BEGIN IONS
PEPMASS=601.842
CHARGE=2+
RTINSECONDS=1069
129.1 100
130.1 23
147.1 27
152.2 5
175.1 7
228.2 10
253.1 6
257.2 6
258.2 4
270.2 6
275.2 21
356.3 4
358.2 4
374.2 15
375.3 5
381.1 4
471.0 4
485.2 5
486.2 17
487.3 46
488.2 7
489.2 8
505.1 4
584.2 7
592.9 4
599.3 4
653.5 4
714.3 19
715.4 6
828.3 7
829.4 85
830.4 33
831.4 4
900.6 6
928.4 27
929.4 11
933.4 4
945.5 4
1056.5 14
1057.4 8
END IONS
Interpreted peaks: y1-H2O at 129.1 | b7 at 829.4 | b7 13C at 830.4 | b8 at 928.4 | y1 at 147.1 | y2 at 275.2 | b6 at 714.3 | b4 at 486.2 | y3 at 374.2 | b9 at 1056.5 | b8 13C at 929.4 | b9 13C at 1057.4 | y4 at 489.2 | y7-H2O at 828.3 | b6 13C at 715.4 | b2-NH3 at 253.1 | b2 at 270.2 | y2-H2O at 257.2 | y3 13C at 375.3 | prec-H2O 2+ at 592.9 | b5 at 599.3 | y8 at 933.4 | y3-H2O at 356.3
Top hit: LRSEIDS(+27.99)VKK
Assignment confidence: highly likely
Other contenders: none
PTMs: formylation on S7; Monoisotopic mass: 1201.6667 Da; Intensity explained: 75%; Backbone bonds with an ion: 7 of 9; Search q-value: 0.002; Precursor neutral mass: 1201.669 Da; Residues whose order the peaks leave open: L1-R2, S3-E4

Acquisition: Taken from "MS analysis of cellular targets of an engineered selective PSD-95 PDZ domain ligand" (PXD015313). Organism of origin: Rattus norvegicus. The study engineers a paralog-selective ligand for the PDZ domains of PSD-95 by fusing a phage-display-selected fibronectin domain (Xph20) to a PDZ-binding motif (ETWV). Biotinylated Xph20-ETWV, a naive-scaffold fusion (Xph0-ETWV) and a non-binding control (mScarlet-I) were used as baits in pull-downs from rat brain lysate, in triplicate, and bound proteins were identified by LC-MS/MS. Experimental condition: strain: Sprague-Dawley; material: brain lysate pull-down; extract: streptavidin pull-down, in-gel tryptic digest. Protease for the digest: trypsin. These are HCD spectra acquired on Orbitrap Fusion Lumos. MS2 resolution: low (0.5 m/z tolerance).